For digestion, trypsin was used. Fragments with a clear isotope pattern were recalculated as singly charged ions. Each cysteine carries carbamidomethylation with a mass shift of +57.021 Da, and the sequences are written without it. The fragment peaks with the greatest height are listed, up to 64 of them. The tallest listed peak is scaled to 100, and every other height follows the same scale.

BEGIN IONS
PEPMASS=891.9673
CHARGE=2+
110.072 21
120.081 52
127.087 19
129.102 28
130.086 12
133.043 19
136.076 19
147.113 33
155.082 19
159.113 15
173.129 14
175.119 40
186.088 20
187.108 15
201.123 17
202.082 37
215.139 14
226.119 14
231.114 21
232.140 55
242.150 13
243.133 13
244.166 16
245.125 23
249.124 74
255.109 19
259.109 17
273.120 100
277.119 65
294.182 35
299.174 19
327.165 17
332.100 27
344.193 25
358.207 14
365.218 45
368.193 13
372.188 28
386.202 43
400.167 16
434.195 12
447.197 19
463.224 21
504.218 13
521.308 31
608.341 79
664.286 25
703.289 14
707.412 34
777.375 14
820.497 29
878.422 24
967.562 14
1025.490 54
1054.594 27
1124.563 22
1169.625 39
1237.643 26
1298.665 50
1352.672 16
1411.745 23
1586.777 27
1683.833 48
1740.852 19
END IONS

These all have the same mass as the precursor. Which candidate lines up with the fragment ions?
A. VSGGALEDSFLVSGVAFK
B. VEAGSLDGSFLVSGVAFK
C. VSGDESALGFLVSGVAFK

The answer is A. Matches among the b and y ions: 14 for A, 10 for B and 10 for C.

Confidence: 0.99
Fragment matches: 120.081 Imm-F; 129.102 y1-H2O; 130.086 y1-NH3; 147.113 y1; 159.113 a2; 186.088 internal-GGA; 187.108 b2; 202.082 internal-SGG; 226.119 b3-H2O; 242.150 internal-GAL; 273.120 internal-SGGA; 294.182 y2; 299.174 internal-GGAL; 344.193 a5; 365.218 y3; 372.188 b5; 521.308 y5; 608.341 y6; 707.412 y7; 820.497 y8; 967.562 y9; 1054.594 y10; 1169.625 y11; 1298.665 y12; 1411.745 y13